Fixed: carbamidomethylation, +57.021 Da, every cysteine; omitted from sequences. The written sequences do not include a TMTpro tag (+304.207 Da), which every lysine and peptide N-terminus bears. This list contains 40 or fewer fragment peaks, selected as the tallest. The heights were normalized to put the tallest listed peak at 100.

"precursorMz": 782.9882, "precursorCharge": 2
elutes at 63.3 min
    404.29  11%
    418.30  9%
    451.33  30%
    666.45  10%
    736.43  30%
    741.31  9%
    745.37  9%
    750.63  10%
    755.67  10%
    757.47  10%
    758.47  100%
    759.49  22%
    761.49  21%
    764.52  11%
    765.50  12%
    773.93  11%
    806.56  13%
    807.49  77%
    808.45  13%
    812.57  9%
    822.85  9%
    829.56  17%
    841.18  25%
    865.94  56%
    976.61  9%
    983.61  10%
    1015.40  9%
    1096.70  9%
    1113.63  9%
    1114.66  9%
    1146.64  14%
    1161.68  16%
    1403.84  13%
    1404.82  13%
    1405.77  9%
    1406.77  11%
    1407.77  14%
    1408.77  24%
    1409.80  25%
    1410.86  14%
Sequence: VGGAFAPPLK (prob. 0.99)
Calculated monoisotopic mass: 1563.9634 Da; Mass error: -1.0 ppm; Share of listed intensity explained: 50%; Cleavages seen: 5 of 9; Protein match: Chromodomain-helicase-DNA-binding protein 9 (CHD9, Q3L8U1); Location: 2572-2581; Species: Homo sapiens; Neutral mass: 1563.962 Da
Annotation: 451.33 y1, 758.47 y4, 829.56 y5, 976.61 y6, 1161.68 y9, 404.29 b1, 736.43 b5, 807.49 b6, 1114.66 b9, 812.57 y5-NH3, 983.61 b8-H2O, 1096.70 b9-H2O, 773.93 precursor-H2O++, 759.49 y4 iso1, 808.45 b6 iso1

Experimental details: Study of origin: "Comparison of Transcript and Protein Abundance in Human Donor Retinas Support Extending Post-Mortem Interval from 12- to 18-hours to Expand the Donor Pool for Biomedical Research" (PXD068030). This sample is of Homo sapiens origin. Sample conditions: material: retina (macular punch inferior to fovea); mixed in multiplex: post-mortem interval 12 h and 18 h, 7 donors; fraction: high pH fraction 33% acetonitrile. Protease for the digest: trypsin. Spectra were acquired by CID fragmentation; the instrument was Orbitrap Eclipse. Fragment tolerance: 0.5 m/z.